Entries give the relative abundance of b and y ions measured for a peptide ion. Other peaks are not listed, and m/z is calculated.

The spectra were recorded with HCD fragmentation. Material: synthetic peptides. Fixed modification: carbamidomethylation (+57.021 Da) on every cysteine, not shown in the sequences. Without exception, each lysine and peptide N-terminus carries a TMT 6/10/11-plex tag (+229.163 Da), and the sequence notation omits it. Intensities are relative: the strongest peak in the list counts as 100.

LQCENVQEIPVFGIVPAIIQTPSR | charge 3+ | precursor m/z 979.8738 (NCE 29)
343.254	2	b1
359.204	2	y3
460.251	5	y4
471.313	5	b2
491.788	5	y9++
588.310	5	y5
631.344	2	b3
701.394	8	y6
760.386	5	b4
797.969	2	y15++
874.429	20	b5
885.515	2	y8
973.497	35	b6
982.568	100	y9
1081.636	25	y10
1101.556	10	b7
1194.720	8	y11
1230.599	45	b8
1251.742	22	y12
1343.683	73	b9
1398.810	12	y13
1497.879	2	y14
1539.804	2	b11
1594.932	40	y15

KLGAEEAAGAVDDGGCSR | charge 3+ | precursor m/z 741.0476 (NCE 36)
175.119	17	y1
262.151	4	y2
294.218	7	b1++
350.760	4	b2++
379.270	10	b3++
414.789	10	b4++
479.203	3	y4
479.310	32	b5++
536.225	100	y5
543.832	87	b6++
579.350	74	b7++
587.428	6	b1
614.869	46	b8++
643.379	73	b9++
651.252	59	y6
678.898	44	b10++
700.512	2	b2
728.432	12	b11++
757.534	2	b3
766.278	35	y7
785.946	25	b12++
828.571	3	b4
843.459	18	b13++
865.347	17	y8
900.481	2	b15++
936.384	10	y9
957.613	6	b5
993.405	30	y10
1024.012	4	b17++
1064.443	17	y11
1086.656	9	b6
1135.480	12	y12
1157.693	7	b7
1228.730	6	b8
1264.522	5	y13
1285.752	3	b9
1356.789	2	b10
1393.565	3	y14
1521.623	3	y16
1634.708	2	y17

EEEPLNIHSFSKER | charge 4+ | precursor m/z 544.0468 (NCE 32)
175.119	8	y1
359.213	4	b1
373.875	21	y7+++
411.570	6	y8+++
448.264	8	y5++
449.584	6	y9+++
488.255	17	b2
491.780	51	y6++
519.630	12	y11+++
560.309	96	y7++
596.314	3	b8++
616.851	34	y8++
617.298	100	b3
639.830	1	b9++
667.023	5	b13+++
673.873	82	y9++
714.351	8	b4
730.415	13	y10++
778.941	8	y11++
827.435	21	b5
895.520	1	y5
941.478	29	b6
982.552	4	y6
1054.562	9	b7
1191.621	1	b8

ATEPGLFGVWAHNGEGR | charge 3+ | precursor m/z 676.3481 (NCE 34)
175.119	8	y1
232.140	24	y2
301.207	5	b1
335.157	39	y6++
370.675	19	y7++
402.255	6	b2
418.204	18	y4
463.715	39	y8++
513.249	5	y9++
531.298	49	b3
532.247	35	y5
541.760	14	y10++
615.294	18	y11++
669.306	73	y6
685.372	94	b5
740.343	77	y7
748.873	12	y14++
798.456	100	b6
805.420	7	b13++
926.423	91	y8
945.524	19	b7
1002.546	67	b8
1025.491	10	y9
1082.513	34	y10
1101.614	42	b9
1229.581	18	y11
1287.693	6	b10
1358.731	6	b11

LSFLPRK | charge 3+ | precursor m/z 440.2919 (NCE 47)
315.218	3	y3++
343.254	42	b1
371.760	1	y4++
376.276	43	y1
430.286	100	b2
445.295	1	y5++
472.300	5	b6++
488.811	3	y6++
577.355	36	b3
629.430	3	y3
690.439	8	b4
976.614	2	y6